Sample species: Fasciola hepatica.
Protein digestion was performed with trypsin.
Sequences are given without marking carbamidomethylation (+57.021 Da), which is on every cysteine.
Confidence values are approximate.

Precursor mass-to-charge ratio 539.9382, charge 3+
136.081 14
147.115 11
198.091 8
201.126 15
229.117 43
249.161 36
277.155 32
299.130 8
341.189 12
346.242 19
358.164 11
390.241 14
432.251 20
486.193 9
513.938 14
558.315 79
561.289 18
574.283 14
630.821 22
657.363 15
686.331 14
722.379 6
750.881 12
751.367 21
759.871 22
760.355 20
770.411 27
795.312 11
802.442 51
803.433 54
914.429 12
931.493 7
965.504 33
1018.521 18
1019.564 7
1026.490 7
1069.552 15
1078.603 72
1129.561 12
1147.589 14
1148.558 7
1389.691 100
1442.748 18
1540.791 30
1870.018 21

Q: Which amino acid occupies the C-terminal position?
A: R, arginine.

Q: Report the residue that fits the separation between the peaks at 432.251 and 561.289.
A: The distance between the peaks is 129.038, which fits the residue mass of glutamate (E), 129.043.

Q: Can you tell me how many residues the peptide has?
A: Number of residues: 13.

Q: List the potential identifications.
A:
1) VEELESQLEEEKR, 99%

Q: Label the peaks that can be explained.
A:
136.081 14 ?
147.115 11 ?
198.091 8 ?
201.126 15 a2
229.117 43 b2
249.161 36 ?
277.155 32 ?
299.130 8 ?
341.189 12 ?
346.242 19 ?
358.164 11 b3
390.241 14 ?
432.251 20 y3
486.193 9 ?
513.938 14 ?
558.315 79 ?
561.289 18 y4
574.283 14 y9++
630.821 22 y10++
657.363 15 ?
686.331 14 y11-H2O++
722.379 6 ?
750.881 12 ?
751.367 21 y12-NH3++
759.871 22 y12++
760.355 20 ?
770.411 27 ?
795.312 11 ?
802.442 51 ?
803.433 54 y6
914.429 12 ?
931.493 7 y7
965.504 33 ?
1018.521 18 y8
1019.564 7 ?
1026.490 7 ?
1069.552 15 ?
1078.603 72 ?
1129.561 12 y9-H2O
1147.589 14 ?
1148.558 7 ?
1389.691 100 y11
1442.748 18 ?
1540.791 30 ?
1870.018 21 ?

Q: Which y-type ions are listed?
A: y3, y4, y6, y7, y8, y9, y10, y11 and y12.

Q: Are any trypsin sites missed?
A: The sequence shows 1: after K12.